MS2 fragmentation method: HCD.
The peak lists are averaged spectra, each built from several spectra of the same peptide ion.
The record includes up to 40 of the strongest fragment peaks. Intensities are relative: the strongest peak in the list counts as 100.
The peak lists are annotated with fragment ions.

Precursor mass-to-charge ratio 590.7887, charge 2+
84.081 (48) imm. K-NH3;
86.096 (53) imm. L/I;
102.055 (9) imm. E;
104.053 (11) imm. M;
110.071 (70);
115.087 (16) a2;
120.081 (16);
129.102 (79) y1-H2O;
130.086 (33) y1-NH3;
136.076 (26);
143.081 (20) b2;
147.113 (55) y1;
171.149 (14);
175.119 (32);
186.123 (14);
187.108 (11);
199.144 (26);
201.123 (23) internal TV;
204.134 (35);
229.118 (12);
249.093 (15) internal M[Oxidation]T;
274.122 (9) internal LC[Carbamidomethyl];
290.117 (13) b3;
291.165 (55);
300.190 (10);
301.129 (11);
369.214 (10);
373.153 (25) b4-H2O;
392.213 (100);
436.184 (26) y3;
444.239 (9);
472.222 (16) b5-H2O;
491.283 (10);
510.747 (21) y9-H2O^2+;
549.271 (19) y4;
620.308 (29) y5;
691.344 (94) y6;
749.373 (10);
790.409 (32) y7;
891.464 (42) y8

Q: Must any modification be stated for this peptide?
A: Yes, this peptide carries oxidation on M3 and carbamidomethylation on C9.

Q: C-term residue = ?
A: Lysine [K].

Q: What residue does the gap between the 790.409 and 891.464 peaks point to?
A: Peak-to-peak difference 101.055; matches threonine (T), residue mass 101.048.

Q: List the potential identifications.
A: AAM[Oxidation]TVAALC[Carbamidomethyl]EK
Estimated confidence: 0.99
Other possibilities: none found

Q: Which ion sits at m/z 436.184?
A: m/z: 436.184 | Ion: y3 | Description: the last 3 residues (CEK), charge 1+

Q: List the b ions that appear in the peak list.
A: b2 and b3.